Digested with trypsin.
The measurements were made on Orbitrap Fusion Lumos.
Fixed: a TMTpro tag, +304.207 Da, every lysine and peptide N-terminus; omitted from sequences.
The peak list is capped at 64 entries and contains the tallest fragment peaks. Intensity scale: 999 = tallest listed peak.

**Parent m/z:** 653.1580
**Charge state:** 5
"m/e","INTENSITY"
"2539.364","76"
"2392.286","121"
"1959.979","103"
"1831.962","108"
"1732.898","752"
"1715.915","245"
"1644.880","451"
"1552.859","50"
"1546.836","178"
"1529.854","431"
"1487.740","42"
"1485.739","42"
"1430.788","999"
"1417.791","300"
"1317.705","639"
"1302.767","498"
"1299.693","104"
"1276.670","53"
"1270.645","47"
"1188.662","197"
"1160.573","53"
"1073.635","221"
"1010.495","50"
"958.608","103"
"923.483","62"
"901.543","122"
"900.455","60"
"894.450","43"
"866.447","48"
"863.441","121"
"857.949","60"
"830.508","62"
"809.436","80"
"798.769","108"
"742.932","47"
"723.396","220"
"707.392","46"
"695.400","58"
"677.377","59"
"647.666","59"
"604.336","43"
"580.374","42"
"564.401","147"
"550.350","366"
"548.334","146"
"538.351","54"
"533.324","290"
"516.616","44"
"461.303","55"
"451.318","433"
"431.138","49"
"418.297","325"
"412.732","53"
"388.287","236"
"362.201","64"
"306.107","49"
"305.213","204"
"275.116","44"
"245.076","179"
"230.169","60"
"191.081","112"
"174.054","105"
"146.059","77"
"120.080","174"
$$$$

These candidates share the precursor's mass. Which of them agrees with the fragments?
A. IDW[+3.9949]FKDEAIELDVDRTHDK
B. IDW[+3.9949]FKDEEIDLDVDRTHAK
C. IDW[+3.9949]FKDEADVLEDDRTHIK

C; IDW[+3.9949]FKDEADVLEDDRTHIK. b and y ions matched in the spectrum: 13 for A, 11 for B and 22 for C.

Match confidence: 90%
Peak labels: y1 +K = 451.32, y2 +I = 564.40, y5 +RTH = 958.61, y6 +D = 1073.64, y7 +D = 1188.66, y8 +E = 1317.71, y9 +L = 1430.79, y10 +V = 1529.85, y11 +D = 1644.88, y12 +A = 1715.92, y14 +DE = 1959.98, y15 +K = 2392.29, y16 +F = 2539.36, b1 +I = 418.30, b2 +D = 533.32, b3 +W[+3.9949] = 723.40, b5 +FK = 1302.77, b6 +D = 1417.79, b7 +E = 1546.84, b8 2+ +A = 809.44, b9 +D = 1732.90, b10 +V = 1831.96, y8-H2O = 1299.69, b9-H2O 2+ = 857.95, a3 = 695.40, internal-DE = 245.08, internal-DW[+3.9949] = 306.11, internal-DEAD = 431.14, internal-KD = 548.33, internal-FK = 580.37, internal-KDE = 677.38, immonium F = 120.08, intact tag = 305.21